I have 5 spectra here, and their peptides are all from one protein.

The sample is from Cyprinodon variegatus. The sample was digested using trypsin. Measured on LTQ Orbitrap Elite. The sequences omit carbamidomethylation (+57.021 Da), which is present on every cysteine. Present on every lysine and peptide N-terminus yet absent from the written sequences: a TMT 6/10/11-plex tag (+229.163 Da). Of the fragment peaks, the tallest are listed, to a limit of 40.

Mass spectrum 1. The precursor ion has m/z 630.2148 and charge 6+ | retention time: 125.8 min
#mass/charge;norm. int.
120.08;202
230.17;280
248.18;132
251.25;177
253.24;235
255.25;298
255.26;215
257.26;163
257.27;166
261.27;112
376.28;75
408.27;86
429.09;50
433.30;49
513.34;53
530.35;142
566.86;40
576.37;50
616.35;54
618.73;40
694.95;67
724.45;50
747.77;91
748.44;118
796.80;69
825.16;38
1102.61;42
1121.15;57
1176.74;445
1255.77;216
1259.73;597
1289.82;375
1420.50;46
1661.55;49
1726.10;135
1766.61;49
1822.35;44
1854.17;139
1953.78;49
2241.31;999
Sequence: DIKPITEIKQTGNDFVITSKTPGK
Estimated probability: 99%
Other contenders: nothing close
Peaks accounted for: 376.28 is y1 | 433.30 is y2 | 530.35 is y3 | 1176.74 is y7 | 1289.82 is y8 | 694.95 is y9^2 | 408.27 is b3^2 | 513.34 is b5^2 | 1255.77 is b7 | 1726.10 is b9 | 1854.17 is b10 | 618.73 is b10^3 | 2241.31 is b14 | 1121.15 is b14^2 | 747.77 is b14^3 | 796.80 is b15^3 | 120.08 is immonium F | 230.17 is tag ion

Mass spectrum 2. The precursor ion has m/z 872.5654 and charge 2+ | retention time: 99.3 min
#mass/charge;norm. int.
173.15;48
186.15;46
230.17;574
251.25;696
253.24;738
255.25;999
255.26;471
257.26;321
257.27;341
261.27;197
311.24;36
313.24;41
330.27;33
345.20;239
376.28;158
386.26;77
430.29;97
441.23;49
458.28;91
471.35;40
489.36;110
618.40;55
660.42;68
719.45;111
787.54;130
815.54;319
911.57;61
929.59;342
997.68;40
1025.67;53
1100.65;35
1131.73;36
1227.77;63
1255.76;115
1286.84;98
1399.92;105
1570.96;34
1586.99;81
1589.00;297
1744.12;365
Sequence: DIKPITEIK
Estimated probability: 99%
Other contenders: nothing close
Peaks accounted for: 376.28 is y1 | 489.36 is y2 | 618.40 is y3 | 719.45 is y4 | 929.59 is y6 | 1286.84 is y7 | 1399.92 is y8 | 345.20 is b1 | 458.28 is b2 | 815.54 is b3 | 1025.67 is b5 | 1255.76 is b7 | 471.35 is y2-H2O | 911.57 is y6-H2O | 430.29 is a2 | 787.54 is a3 | 997.68 is a5 | 1227.77 is a7 | 1744.12 is precursor | 441.23 is internal-PITE | 230.17 is tag ion

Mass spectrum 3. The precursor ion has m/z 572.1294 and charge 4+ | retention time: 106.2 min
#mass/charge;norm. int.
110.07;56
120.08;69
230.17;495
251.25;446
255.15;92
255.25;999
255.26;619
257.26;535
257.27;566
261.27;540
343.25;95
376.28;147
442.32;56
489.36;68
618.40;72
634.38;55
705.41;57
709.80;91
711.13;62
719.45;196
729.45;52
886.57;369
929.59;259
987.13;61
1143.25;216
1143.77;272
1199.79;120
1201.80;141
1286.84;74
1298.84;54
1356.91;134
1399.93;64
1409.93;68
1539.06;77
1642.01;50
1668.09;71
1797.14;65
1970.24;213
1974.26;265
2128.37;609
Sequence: IAKDIKPITEIK
Estimated probability: 99%
Other contenders: nothing close
Peaks accounted for: 376.28 is y1 | 489.36 is y2 | 618.40 is y3 | 719.45 is y4 | 929.59 is y6 | 1286.84 is y7 | 1399.93 is y8 | 343.25 is b1 | 886.57 is b4 | 1356.91 is b6 | 1668.09 is b9 | 1797.14 is b10 | 1143.25 is precursor^2 | 230.17 is tag ion

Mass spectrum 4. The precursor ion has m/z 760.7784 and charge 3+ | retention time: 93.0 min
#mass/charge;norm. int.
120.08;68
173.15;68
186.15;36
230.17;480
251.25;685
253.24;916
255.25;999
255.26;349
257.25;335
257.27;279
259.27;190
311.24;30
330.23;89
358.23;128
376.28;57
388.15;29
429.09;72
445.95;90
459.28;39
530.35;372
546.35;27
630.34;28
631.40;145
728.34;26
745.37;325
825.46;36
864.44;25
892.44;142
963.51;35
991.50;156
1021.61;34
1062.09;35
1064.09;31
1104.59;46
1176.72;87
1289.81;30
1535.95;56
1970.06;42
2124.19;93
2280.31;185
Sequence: QTGNDFVITSKTPGK
Estimated probability: 99%
Other contenders: nothing close
Peaks accounted for: 376.28 is y1 | 530.35 is y3 | 631.40 is y4 | 1289.81 is y8 | 1535.95 is y10 | 358.23 is b1 | 459.28 is b2 | 630.34 is b4 | 745.37 is b5 | 892.44 is b6 | 991.50 is b7 | 1104.59 is b8 | 825.46 is b11^2 | 728.34 is b5-NH3 | 330.23 is a1 | 864.44 is a6 | 963.51 is a7 | 2280.31 is precursor | 388.15 is internal-TGND | 546.35 is internal-TSK | 120.08 is immonium F | 230.17 is tag ion

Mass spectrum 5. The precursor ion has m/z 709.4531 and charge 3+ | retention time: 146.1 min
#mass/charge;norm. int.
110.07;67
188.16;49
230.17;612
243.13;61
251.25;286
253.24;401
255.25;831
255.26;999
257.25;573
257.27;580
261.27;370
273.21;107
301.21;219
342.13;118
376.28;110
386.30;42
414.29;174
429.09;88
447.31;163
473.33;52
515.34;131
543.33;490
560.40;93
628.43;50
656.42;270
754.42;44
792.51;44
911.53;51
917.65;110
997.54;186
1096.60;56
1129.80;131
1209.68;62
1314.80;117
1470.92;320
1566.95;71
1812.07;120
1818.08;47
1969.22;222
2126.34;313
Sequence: ALELPEDVIKIAK
Estimated probability: 99%
Other contenders: nothing close
Peaks accounted for: 376.28 is y1 | 447.31 is y2 | 560.40 is y3 | 917.65 is y4 | 1129.80 is y6 | 1470.92 is y9 | 792.51 is y10^2 | 301.21 is b1 | 414.29 is b2 | 543.33 is b3 | 656.42 is b4 | 997.54 is b7 | 1096.60 is b8 | 1209.68 is b9 | 1566.95 is b10 | 273.21 is a1 | 386.30 is a2 | 515.34 is a3 | 628.43 is a4 | 2126.34 is precursor | 342.13 is internal-PED | 911.53 is internal-PEDVIK | 230.17 is tag ion

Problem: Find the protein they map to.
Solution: Fatty acid-binding protein, liver-type (A0A3Q2GN34).

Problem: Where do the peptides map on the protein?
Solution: ALELPEDVIKIAK (21-33), IAKDIKPITEIK (31-42), DIKPITEIK (34-42), DIKPITEIKQTGNDFVITSKTPGK (34-57), QTGNDFVITSKTPGK (43-57).

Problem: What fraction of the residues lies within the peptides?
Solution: 37 of 126 residues, which is 29%.